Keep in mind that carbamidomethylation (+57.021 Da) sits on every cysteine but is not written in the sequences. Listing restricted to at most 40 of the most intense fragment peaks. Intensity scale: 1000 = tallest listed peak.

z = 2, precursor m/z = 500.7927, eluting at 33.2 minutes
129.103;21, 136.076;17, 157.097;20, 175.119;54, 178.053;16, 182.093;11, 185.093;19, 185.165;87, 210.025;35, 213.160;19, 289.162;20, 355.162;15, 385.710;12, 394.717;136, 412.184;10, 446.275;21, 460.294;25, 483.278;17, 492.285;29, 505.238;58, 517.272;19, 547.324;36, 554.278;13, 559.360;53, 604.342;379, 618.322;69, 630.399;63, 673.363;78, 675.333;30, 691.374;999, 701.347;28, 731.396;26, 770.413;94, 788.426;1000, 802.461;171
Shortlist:
1. VIPSGSTIAR (0.99)
Modified residues: none
Chemical formula: C43H77N13O14
Precursor mass error: -0.4 ppm
Intensity explained: 81%
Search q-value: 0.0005
Observed mass: 999.571 Da
Residues the ladder does not order: V1-I2, T7-A9
What each peak is: 157.097 -> int. PS-CO, 175.119 -> y1, 185.093 -> int. PS, 185.165 -> a2, 213.160 -> b2, 385.710 -> y8-H2O++, 394.717 -> y8++, 460.294 -> y4, 492.285 -> parent-NH3++, 547.324 -> y5, 604.342 -> y6, 673.363 -> y7-H2O, 691.374 -> y7, 770.413 -> y8-H2O, 788.426 -> y8

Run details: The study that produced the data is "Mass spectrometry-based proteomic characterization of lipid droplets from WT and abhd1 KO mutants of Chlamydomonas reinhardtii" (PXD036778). Sample: Chlamydomonas reinhardtii. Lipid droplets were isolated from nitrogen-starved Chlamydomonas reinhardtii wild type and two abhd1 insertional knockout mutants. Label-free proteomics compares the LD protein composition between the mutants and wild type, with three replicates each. Lipid droplets isolated by sucrose gradient flotation from French-press lysed N-starved cells, detergent and salt washed, trypsin digested, nanoLC-MS/MS on Q Exactive HF, label-free. The proteins had been digested by trypsin. Instrument for these spectra: Q Exactive HF.